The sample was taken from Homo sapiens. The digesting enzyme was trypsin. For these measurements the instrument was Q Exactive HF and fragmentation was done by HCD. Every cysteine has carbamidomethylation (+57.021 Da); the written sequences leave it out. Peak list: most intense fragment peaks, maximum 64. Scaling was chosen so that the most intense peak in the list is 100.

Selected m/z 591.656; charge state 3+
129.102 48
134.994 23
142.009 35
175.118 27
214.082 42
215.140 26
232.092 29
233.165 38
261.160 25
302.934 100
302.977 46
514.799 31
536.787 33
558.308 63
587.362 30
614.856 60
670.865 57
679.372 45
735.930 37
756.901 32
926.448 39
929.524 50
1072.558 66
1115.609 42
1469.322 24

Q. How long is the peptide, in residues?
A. A total of 17 residues.

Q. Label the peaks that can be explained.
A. y1 +R 175.118, y5 587.362, y8 +ENV 929.524, y9 2+ +V 514.799, y10 +S 1115.609, y10 2+ 558.308, y11 2+ +L 614.856, y12 2+ +E 679.372, y13 2+ +L 735.930, b3 +SGS 232.092, y12-NH3 2+ 670.865, b3-H2O 214.082

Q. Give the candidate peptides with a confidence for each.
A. SGSALELSVENVKNGIR
Certainty: firm
Other contenders: none found

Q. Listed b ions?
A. b3.